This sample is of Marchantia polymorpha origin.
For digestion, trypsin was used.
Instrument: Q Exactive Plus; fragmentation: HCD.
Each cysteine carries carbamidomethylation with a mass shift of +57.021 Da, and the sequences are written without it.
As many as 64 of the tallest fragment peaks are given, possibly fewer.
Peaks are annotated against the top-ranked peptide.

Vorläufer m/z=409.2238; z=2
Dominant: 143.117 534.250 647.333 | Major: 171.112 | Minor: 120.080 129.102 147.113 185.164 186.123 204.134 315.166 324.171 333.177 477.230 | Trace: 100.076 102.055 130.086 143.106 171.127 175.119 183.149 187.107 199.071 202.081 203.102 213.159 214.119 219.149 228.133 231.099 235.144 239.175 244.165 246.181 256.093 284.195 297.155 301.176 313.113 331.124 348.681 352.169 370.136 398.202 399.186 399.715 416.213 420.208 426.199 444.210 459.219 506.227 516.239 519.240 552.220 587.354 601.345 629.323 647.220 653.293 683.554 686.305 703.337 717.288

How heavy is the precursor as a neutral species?
That works out to 816.433 Da: (m/z − 1.00728) × 2.

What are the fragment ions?
102.055: immonium E | 129.102: y1-H2O | 130.086: y1-NH3 | 143.117: a2 | 147.113: y1 | 171.112: b2 | 185.164: VL-CO internal | 186.123: y2-H2O | 187.107: y2-NH3 | 202.081: GGS internal | 204.134: y2 | 213.159: VL internal | 228.133: LGG internal | 284.195: b3 | 315.166: y3-H2O | 324.171: y7 2+ | 331.124: GGSE internal | 333.177: y3 | 420.208: y4 | 459.219: y5-H2O | 477.230: y5 | 516.239: y6-H2O | 534.250: y6 | 629.323: y7-H2O | 647.333: y7

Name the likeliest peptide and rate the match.
AVLGGSEGK (0.99)

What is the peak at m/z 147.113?
Peak m/z 147.113 -> y1: the last residue (K), charge 1+.

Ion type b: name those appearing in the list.
b2 and b3.

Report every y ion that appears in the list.
y1, y2, y3, y4, y5, y6 and y7.

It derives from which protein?
TOG domain-containing protein (Mp_6g12110, A0AAF6BR48), residues 333 to 341 (not unique: other genes encoding it, 1).